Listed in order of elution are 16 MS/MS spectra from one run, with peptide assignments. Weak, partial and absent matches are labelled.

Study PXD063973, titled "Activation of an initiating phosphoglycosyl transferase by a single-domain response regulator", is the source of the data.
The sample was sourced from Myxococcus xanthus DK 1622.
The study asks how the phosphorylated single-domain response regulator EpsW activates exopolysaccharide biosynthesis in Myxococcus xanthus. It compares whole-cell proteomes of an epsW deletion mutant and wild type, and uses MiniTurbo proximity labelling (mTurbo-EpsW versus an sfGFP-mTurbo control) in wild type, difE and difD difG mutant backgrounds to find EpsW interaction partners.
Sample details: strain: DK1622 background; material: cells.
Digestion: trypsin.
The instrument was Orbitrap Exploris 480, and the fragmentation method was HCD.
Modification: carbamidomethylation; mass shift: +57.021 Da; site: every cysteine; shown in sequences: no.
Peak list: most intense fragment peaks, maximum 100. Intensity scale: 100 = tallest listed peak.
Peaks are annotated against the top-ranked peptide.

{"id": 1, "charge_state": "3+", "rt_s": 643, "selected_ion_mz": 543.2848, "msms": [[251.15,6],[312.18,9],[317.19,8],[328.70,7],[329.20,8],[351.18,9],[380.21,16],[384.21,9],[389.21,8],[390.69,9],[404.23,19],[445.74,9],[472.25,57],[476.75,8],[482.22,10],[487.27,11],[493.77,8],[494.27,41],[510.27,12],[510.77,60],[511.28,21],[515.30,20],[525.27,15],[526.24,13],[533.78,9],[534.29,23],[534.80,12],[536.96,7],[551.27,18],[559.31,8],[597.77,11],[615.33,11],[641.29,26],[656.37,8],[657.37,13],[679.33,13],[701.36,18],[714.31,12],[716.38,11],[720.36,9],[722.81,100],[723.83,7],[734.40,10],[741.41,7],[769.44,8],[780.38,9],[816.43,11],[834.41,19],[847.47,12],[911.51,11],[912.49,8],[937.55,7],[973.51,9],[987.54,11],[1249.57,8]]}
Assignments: y3-H2O (329.20) | b4 (380.21) | y7 2+ (390.69) | y4 (404.23) | y5-CH4SO (487.27) | p-H2O 3+ (536.96) | y5 (551.27) | y12-H2O 2+ (615.33) | y6 (679.33) | b8-H2O (716.38) | b8 (734.40) | y7 (780.38) | b9 (847.47)
Likeliest peptide: GKGHPIGSLTQM[Oxidation]GTAR isolated at M+1 (0.90)

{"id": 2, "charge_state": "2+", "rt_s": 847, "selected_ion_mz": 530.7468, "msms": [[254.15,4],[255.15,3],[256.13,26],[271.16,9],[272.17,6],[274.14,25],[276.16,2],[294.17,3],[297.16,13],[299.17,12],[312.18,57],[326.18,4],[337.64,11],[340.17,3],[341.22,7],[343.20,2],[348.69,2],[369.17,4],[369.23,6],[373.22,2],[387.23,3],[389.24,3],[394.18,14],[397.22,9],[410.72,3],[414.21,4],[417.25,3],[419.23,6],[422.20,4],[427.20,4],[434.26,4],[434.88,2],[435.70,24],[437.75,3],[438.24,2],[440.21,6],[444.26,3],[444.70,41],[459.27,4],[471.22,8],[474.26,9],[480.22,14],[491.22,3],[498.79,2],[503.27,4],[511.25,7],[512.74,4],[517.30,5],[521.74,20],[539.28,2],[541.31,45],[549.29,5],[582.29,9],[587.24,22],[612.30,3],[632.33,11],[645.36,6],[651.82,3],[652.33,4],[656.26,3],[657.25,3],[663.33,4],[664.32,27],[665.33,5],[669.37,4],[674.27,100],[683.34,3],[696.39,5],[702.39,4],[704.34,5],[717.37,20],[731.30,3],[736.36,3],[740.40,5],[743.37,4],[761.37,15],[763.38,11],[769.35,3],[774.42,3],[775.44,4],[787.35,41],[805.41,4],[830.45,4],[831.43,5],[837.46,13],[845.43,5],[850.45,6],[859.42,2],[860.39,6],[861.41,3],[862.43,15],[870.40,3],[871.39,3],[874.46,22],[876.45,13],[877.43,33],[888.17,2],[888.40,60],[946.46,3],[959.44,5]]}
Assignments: b3-H2O (256.13) | b3 (274.14) | y2-H2O (294.17) | y2 (312.18) | y5 2+ (337.64) | b4 (387.23) | y6 2+ (394.18) | y3 (427.20) | y7-H2O 2+ (435.70) | y7 2+ (444.70) | y8-H2O 2+ (471.22) | b5 (474.26) | y8 2+ (480.22) | p-H2O 2+ (521.74) | y4 (587.24) | y5-H2O (656.26) | y5 (674.27) | b7-H2O (731.30) | y6-H2O (769.35) | y6 (787.35) | y7-H2O (870.40) | y7 (888.40) | y8 (959.44)
Likeliest peptide: TATLSCDHR (0.99)

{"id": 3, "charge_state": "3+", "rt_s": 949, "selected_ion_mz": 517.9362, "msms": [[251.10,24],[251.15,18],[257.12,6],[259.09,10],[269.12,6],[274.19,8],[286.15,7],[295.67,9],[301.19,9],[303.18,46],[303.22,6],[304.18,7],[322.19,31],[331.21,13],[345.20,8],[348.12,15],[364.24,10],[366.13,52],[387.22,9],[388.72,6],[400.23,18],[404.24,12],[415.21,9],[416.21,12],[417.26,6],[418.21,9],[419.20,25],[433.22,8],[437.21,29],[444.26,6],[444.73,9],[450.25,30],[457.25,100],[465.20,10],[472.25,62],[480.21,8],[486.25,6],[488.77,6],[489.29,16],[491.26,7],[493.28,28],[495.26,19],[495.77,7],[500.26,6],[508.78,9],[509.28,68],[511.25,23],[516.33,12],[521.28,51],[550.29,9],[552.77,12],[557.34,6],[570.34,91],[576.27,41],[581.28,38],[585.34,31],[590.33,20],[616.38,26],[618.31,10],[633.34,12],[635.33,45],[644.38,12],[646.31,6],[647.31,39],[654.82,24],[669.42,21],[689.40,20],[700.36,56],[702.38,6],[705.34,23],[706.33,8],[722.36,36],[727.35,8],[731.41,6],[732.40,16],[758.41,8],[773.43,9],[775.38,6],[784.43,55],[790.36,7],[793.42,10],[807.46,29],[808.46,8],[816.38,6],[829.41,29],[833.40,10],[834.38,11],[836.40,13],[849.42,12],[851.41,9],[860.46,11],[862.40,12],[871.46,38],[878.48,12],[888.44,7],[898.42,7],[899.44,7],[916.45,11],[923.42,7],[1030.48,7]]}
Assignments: b2 (251.15) | y2-NH3 (286.15) | b5 2+ (295.67) | y2 (303.18) | b6 2+ (345.20) | b3 (364.24) | b7 2+ (388.72) | y3 (418.21) | b4 (493.28) | y5 (576.27) | b5 (590.33) | y6 (647.31) | b6 (689.40) | b7-H2O (758.41) | y7 (775.38) | y8 (862.40)
Likeliest peptide: LHIEPVSQASADQR isolated at M+1 (0.99)

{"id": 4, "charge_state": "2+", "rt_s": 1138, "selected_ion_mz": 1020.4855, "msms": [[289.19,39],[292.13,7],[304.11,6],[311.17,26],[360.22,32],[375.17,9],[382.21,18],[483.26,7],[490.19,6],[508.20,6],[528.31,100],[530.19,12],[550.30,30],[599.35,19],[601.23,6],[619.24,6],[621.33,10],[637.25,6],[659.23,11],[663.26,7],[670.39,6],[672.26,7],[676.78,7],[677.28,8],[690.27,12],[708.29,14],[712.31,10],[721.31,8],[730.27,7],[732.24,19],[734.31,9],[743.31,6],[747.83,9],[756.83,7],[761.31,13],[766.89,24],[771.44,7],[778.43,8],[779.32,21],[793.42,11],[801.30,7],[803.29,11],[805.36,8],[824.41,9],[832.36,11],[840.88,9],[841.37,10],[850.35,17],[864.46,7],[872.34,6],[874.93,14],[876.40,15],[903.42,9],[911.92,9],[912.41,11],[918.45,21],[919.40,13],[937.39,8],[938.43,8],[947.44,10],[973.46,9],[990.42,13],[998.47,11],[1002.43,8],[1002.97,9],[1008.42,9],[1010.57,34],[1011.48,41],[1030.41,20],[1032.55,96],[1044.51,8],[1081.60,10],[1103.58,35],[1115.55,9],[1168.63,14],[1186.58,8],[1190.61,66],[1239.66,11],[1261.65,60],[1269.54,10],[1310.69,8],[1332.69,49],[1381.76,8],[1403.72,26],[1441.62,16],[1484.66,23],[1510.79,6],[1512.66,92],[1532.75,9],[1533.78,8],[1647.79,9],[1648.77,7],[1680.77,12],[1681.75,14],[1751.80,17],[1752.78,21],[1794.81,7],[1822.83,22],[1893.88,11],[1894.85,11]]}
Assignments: none
Likeliest peptide: no confident match

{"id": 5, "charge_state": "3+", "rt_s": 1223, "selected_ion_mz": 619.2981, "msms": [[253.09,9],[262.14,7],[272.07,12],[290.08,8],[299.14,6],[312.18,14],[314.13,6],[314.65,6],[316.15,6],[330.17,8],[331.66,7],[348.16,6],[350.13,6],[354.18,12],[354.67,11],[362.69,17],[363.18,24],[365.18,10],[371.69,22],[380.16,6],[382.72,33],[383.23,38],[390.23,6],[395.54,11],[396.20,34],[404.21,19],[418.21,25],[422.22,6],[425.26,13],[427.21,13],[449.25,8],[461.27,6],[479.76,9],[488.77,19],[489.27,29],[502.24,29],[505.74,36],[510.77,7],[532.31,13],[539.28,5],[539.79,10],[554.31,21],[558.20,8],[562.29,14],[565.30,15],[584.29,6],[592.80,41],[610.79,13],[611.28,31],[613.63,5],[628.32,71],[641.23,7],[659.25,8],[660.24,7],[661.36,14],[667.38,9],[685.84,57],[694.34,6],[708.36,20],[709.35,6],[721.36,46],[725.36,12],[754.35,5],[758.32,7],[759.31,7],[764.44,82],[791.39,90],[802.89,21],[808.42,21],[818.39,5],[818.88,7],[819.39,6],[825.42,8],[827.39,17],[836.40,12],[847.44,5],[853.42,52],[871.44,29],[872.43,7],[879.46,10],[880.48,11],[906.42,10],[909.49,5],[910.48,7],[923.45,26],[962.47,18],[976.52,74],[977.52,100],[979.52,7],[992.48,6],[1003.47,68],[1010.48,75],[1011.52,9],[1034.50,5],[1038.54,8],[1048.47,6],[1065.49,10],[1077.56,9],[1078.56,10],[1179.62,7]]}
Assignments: PES internal (314.13) | b5 2+ (314.65) | ESI internal (330.17) | y2-NH3 (348.16) | b6-H2O 2+ (354.18) | b6-NH3 2+ (354.67) | b6 2+ (363.18) | y2 (365.18) | y6 2+ (396.20) | b7-H2O 2+ (418.21) | b7 2+ (427.21) | y8 2+ (502.24) | y4 (565.30) | b5-NH3 (611.28) | p-NH3 3+ (613.63) | b5 (628.32) | y5 (694.34) | b6 (725.36) | y6 (791.39) | a7 (825.42) | b7-NH3 (836.40) | b7 (853.42) | y7 (906.42) | y8 (1003.47) | b9-NH3 (1048.47) | b9 (1065.49)
Likeliest peptide: QVRDEPQPDPESIW[Dioxidation]K (0.90)

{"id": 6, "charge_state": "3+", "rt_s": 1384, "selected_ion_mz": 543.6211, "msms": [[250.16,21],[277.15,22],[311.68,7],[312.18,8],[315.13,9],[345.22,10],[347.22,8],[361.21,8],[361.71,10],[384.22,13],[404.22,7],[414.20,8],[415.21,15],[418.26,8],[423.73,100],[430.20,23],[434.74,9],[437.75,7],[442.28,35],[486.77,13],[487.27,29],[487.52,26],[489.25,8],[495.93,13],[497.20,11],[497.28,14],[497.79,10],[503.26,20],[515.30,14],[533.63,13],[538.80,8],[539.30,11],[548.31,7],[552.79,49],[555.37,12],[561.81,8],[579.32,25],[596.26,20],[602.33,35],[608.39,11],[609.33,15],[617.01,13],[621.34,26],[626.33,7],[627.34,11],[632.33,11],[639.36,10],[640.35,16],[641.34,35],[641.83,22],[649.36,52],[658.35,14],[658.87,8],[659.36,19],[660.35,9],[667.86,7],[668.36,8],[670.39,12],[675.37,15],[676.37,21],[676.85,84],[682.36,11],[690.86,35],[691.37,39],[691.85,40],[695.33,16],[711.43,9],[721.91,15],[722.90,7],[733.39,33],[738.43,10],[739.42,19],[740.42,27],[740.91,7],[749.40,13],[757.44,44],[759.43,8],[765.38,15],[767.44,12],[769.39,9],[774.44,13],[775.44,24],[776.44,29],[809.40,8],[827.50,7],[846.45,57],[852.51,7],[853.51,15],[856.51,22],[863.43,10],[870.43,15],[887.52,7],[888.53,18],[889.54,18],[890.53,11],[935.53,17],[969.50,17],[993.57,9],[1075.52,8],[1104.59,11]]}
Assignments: b2 (277.15) | TEEH internal (497.20) | y9 2+ (497.28) | y10-H2O 2+ (552.79) | y10 2+ (561.81) | y11 2+ (626.33) | b11-H2O 2+ (632.33) | b11 2+ (641.34) | y12-H2O 2+ (667.86) | y12-H2O 2+ iso1 (668.36) | y12 2+ (676.85) | b12-NH3 2+ (682.36) | b12 2+ (690.86) | b12 2+ iso1 (691.37) | y13 2+ (733.39) | y7-NH3 (740.42) | y7 (757.44) | y8 (856.51) | y9 (993.57) | y10-H2O (1104.59)
Likeliest peptide: YLTEEHVGRPVVVM (0.99)

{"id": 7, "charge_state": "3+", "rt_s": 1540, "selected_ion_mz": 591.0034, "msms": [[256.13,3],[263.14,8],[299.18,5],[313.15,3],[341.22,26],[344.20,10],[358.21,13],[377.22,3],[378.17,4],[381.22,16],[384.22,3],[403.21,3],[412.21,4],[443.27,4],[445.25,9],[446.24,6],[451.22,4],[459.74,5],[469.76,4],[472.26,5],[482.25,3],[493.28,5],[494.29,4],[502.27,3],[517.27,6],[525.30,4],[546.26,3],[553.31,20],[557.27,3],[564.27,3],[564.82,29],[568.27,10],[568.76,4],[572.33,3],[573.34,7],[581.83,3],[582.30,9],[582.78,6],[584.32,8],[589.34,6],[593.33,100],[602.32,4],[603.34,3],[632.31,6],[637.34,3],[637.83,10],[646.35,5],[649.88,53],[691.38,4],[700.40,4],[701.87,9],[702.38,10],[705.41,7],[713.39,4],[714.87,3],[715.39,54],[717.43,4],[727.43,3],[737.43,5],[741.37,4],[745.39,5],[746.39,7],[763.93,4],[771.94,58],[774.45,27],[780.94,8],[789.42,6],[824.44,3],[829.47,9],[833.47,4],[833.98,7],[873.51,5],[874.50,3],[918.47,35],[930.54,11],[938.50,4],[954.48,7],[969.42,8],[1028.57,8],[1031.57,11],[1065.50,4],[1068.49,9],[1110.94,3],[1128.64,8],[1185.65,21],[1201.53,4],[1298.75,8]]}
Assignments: GPT internal (256.13) | GPTG internal (313.15) | b3 (341.22) | b4 (472.26) | y11 2+ (564.82) | y12-H2O 2+ (584.32) | y5 (589.34) | y12 2+ (593.33) | y13 2+ (649.88) | y6-NH3 (700.40) | y14 2+ (715.39) | y6 (717.43) | y15 2+ (771.94) | y7 (774.45) | y8 (873.51) | y9 (930.54) | y10 (1031.57) | y11 (1128.64) | y12 (1185.65) | y13 (1298.75)
Likeliest peptide: NIIMIGPTGVGKTEIAR isolated at M+1 (0.65) / NILMIGPTGVGKTEIAR isolated at M+1 (0.35)

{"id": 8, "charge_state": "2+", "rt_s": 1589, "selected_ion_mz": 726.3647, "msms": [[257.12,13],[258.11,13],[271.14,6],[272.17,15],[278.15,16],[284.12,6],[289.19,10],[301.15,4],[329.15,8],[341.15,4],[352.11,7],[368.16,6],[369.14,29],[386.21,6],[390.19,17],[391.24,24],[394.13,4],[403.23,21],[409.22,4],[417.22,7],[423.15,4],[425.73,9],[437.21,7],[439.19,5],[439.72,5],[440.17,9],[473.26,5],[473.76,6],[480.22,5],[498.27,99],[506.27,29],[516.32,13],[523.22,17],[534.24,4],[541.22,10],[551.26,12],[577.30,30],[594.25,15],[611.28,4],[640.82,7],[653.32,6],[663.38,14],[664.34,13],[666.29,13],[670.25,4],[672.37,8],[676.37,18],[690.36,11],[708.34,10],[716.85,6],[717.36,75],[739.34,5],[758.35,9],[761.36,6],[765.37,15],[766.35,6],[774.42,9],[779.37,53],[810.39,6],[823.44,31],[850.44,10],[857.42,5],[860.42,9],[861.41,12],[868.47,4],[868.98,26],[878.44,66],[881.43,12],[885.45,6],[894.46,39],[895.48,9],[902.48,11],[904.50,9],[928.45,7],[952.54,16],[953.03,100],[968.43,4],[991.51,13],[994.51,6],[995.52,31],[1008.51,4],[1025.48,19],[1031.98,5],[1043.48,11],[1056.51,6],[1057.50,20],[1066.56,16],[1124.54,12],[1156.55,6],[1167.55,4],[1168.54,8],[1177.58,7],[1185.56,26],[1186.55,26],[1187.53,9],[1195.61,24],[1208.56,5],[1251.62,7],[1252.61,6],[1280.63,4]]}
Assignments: b2 (257.12) | y2 (278.15) | QEA internal (329.15) | b3-H2O (368.16) | b3-NH3 (369.14) | y3 (391.24) | b4-H2O (439.19) | b4-NH3 (440.17) | y9 2+ (498.27) | y4 (506.27) | b5-NH3 (541.22) | y5 (577.30) | b6-H2O (611.28) | y6 (676.37) | p-H2O 2+ (717.36) | b7-H2O (758.35) | y7 (823.44) | b8-H2O (857.42) | y8 (894.46) | b9-H2O (928.45) | y9 (995.52) | b10-H2O (1043.48) | y10 (1066.56) | b11-H2O (1156.55) | y11-H2O (1177.58) | y11 (1195.61)
Likeliest peptide: QQEATAFVAN[Deamidated]LMK (0.99)

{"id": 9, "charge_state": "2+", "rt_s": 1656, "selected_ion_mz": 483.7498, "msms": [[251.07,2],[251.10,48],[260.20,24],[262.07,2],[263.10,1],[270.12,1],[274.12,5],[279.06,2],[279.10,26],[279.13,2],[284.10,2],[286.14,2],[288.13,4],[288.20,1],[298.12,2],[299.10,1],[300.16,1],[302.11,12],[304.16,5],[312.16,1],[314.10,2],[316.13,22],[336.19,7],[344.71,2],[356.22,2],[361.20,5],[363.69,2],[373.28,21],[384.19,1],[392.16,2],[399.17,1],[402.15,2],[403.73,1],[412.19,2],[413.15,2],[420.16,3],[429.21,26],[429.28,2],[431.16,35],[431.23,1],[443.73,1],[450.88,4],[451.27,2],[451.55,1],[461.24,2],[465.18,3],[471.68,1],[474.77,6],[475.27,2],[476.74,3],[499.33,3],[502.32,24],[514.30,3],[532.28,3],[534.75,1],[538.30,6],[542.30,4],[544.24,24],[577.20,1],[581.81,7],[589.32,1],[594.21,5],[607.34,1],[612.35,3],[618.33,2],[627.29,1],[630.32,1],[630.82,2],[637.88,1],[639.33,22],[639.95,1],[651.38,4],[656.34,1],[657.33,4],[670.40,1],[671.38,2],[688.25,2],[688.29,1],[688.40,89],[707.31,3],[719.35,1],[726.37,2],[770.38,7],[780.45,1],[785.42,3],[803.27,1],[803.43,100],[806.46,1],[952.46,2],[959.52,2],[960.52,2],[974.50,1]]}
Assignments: a2 (251.10) | y2 (260.20) | DW-CO internal (274.12) | b2 (279.10) | WE-CO internal (288.13) | WE-H2O internal (298.12) | DW internal (302.11) | WE internal (316.13) | y5-NH3 2+ (336.19) | y5 2+ (344.71) | ELI internal (356.22) | y3 (373.28) | DWE-H2O internal (413.15) | WEL internal (429.21) | DWE internal (431.16) | b3 (465.18) | y4 (502.32) | WELI internal (542.30) | DWEL internal (544.24) | b4 (594.21) | y5-H2O (670.40) | y5-NH3 (671.38) | y5 (688.40) | b5 (707.31) | y6-H2O (785.42) | y6 (803.43)
Likeliest peptide: YDWELIK (0.95)

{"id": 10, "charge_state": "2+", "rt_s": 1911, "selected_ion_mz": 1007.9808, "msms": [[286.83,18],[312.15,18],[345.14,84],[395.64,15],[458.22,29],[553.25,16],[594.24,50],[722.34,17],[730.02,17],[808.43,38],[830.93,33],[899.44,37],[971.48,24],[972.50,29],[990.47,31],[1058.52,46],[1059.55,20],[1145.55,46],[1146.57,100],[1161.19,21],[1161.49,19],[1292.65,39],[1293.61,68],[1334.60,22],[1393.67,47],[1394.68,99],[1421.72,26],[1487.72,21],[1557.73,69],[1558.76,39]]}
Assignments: b3 (345.14) | b4 (458.22) | b6 (722.34) | y8 (808.43) | y16 2+ (899.44) | y9 (971.48) | y10 (1058.52) | y11 (1145.55) | y12 (1292.65) | y13 (1393.67) | y13 iso1 (1394.68)
Likeliest peptide: SEQLYTFSSYGGSATLFR isolated at M+1 (0.99)

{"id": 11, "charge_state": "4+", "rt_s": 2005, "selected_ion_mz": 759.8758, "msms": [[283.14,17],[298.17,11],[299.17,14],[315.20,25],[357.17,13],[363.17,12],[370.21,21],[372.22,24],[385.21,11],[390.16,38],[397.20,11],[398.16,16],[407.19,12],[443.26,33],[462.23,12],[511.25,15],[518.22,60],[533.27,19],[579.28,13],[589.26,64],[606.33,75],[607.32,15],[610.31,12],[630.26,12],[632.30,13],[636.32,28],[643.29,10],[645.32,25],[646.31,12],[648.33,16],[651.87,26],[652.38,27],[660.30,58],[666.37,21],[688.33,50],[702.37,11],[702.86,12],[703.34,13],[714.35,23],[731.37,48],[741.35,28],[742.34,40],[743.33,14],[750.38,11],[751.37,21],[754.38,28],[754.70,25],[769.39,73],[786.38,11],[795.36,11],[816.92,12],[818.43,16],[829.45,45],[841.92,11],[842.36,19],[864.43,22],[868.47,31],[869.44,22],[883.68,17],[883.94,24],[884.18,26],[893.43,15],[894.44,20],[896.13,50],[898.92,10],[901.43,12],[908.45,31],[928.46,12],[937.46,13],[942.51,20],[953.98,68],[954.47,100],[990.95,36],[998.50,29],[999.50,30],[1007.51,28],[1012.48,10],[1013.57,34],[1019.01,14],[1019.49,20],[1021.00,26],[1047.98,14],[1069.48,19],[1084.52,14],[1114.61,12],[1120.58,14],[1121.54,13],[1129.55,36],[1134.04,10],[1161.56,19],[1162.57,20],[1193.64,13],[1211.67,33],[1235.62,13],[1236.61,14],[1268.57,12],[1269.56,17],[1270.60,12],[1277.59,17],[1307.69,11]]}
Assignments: y3-NH3 (298.17) | y3 (315.20) | y4 (372.22) | KDY internal (407.19) | y5 (443.26) | y6 (606.33) | y16 3+ (636.32) | y12 2+ (703.34) | y13-NH3 2+ (751.37) | y7 (769.39) | y8 (868.47) | b17-H2O 2+ (928.46) | b17 2+ (937.46) | y16 2+ (953.98) | y16 2+ iso1 (954.47) | b10 (998.50) | y9 (999.50) | b18 2+ (1019.01) | y17 2+ (1019.49) | b19 2+ (1084.52) | b11 (1129.55) | b20 2+ (1134.04) | y10 (1162.57) | y11 (1277.59)
Likeliest peptide: IKEVLDAGN[Deamidated]GMPQYLKDYMVYYAGPAK isolated at M+1 (0.90)

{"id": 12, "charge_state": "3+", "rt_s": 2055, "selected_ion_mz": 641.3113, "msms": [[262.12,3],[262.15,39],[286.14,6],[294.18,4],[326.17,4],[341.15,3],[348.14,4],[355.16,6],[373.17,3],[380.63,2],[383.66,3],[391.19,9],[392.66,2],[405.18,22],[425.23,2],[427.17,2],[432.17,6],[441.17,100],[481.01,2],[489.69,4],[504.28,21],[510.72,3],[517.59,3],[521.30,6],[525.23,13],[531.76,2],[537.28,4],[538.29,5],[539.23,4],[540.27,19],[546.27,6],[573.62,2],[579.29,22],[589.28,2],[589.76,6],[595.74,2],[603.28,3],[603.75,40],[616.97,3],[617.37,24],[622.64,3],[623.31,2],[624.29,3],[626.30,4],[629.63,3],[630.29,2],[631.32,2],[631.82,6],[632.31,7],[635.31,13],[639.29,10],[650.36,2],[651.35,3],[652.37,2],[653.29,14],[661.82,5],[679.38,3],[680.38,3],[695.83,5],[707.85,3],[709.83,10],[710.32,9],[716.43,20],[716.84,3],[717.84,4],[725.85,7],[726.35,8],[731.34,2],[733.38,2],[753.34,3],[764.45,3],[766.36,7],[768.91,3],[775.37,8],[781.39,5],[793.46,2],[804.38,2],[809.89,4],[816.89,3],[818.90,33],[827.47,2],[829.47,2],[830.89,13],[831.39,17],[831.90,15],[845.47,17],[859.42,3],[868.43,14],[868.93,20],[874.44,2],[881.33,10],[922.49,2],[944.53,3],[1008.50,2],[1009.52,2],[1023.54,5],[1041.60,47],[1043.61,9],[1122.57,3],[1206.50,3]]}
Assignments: y2 (262.15) | b3 (286.14) | PVE internal (326.17) | b4-H2O (355.16) | b4 (373.17) | y3 (391.19) | y4 (504.28) | y9 2+ (521.30) | y15 3+ (546.27) | y16 3+ (579.29) | y10-NH3 2+ (589.28) | y5 (617.37) | y11 2+ (626.30) | p-H2O 3+ (635.31) | y12 2+ (661.82) | y6 (716.43) | y13-H2O 2+ (716.84) | y13 2+ (725.85) | y13 2+ iso1 (726.35) | y14-H2O 2+ (766.36) | y14 2+ (775.37) | y15-H2O 2+ (809.89) | y15 2+ (818.90) | y7-H2O (827.47) | y7 (845.47) | y16-H2O 2+ (859.42) | y16 2+ (868.43) | y16 2+ iso1 (868.93) | b9 (881.33) | y8 (944.53) | y9 (1041.60) | b12 (1206.50)
Likeliest peptide: GEVSVQAGDPVEVLLESR + a calcium ion in place of two protons (+37.947 Da) (site open) (0.90)

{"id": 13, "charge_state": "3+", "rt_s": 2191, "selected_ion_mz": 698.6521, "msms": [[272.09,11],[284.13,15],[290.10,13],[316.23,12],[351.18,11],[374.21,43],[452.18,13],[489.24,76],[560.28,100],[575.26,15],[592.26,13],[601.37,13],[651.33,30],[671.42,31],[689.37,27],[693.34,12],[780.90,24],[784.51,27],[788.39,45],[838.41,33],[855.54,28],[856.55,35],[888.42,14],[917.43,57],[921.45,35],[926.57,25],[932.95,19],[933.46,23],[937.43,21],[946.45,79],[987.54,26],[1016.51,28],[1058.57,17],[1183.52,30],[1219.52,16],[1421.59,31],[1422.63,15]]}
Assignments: b3-H2O (272.09) | b3 (290.10) | y3 (374.21) | y4 (489.24) | y5 (560.28) | y13 2+ (780.90) | y7 (788.39) | y14 2+ (838.41) | y8 (917.43) | y16-H2O 2+ (937.43) | y16 2+ (946.45) | y9 (1016.51) | b12 (1421.59)
Likeliest peptide: SDSEDLFHFVEDIAN[Deamidated]QAR (0.98)

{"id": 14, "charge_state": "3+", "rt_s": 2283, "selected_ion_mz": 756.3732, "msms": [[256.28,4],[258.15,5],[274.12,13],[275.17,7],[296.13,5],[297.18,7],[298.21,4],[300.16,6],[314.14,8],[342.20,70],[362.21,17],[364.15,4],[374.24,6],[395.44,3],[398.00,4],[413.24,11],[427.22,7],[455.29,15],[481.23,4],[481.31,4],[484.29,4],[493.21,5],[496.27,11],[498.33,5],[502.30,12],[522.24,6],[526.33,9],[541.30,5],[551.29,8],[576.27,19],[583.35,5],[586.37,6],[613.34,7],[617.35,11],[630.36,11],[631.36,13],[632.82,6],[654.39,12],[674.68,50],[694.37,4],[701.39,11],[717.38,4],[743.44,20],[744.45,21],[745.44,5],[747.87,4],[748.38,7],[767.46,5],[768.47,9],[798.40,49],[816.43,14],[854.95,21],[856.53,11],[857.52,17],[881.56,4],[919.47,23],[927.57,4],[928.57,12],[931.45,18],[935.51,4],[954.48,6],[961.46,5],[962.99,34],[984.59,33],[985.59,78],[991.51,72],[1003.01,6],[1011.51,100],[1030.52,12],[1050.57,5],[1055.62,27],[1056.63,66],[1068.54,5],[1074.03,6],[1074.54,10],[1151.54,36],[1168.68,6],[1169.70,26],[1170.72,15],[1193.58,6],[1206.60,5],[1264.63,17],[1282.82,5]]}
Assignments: DAL internal (300.16) | y5 (586.37) | y18 3+ (674.68) | y12-H2O 2+ (694.37) | y6 (701.39) | y7-H2O (798.40) | y7 (816.43) | y16 2+ (919.47) | y8 (931.45) | y17-NH3 2+ (954.48) | b9 (961.46) | y17 2+ (962.99) | y18-NH3 2+ (1003.01) | y18 2+ (1011.51) | y9 (1030.52) | y19 2+ (1068.54) | b10 (1074.54) | y10 (1193.58)
Likeliest peptide: MNPSELPAVLYVDDDALNLR + a sodium ion in place of a proton (+21.982 Da) (site open) (0.90)

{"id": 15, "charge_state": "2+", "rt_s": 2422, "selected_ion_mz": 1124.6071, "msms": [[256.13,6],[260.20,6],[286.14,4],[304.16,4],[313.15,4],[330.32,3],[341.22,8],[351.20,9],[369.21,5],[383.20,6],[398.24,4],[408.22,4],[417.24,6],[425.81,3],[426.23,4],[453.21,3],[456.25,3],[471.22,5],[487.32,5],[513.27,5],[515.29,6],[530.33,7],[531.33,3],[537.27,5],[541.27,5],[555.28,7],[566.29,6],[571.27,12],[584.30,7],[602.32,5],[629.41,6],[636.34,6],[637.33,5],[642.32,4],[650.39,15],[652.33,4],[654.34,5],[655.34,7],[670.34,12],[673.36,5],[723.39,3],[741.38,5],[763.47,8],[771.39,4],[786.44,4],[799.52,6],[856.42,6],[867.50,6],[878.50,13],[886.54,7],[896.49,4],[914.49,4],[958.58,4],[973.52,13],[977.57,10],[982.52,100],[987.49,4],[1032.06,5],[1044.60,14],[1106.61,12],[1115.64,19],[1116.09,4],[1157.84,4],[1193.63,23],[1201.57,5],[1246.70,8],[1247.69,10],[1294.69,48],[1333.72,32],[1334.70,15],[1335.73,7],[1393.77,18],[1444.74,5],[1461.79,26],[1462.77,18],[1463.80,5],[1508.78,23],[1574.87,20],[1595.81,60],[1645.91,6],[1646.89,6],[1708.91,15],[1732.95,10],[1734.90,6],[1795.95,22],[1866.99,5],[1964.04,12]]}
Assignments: y2 (304.16) | y3 (417.24) | b5-H2O (426.23) | b6 (515.29) | y4 (530.33) | b7-H2O (584.30) | b7 (602.32) | y5 (629.41) | b8-H2O (655.34) | b8 (673.36) | b9 (786.44) | y7 (799.52) | y8 (886.54) | b10-H2O (896.49) | b10 (914.49) | y21 2+ (1032.06) | y10 (1044.60) | y11 (1115.64) | y12 (1246.70) | y13 (1333.72) | y14-NH3 (1444.74) | y14 (1461.79) | y15 (1574.87) | y16 (1645.91) | y17 (1732.95)
Likeliest peptide: LASATASALQSMASASAVVLLER isolated at M+1 (0.99)

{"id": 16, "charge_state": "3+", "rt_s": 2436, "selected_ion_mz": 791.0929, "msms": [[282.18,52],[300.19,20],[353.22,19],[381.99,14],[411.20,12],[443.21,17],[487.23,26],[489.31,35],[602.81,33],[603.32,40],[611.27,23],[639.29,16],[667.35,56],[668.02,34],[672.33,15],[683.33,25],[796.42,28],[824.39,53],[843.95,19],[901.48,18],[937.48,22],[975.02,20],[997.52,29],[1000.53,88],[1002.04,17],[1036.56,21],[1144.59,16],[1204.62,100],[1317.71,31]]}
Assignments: b3-H2O (282.18) | b3 (300.19) | b4-H2O (353.22) | y9 2+ (602.81) | y9 2+ iso1 (603.32) | y5 (824.39) | y15 2+ (843.95) | y16 2+ (901.48) | y6 (937.48) | y18 2+ (1000.53) | y9 (1204.62) | y10 (1317.71)
Likeliest peptide: VVTAPTN[Deamidated]GAAGIIPAVLHYYWR isolated at M+1 (0.90)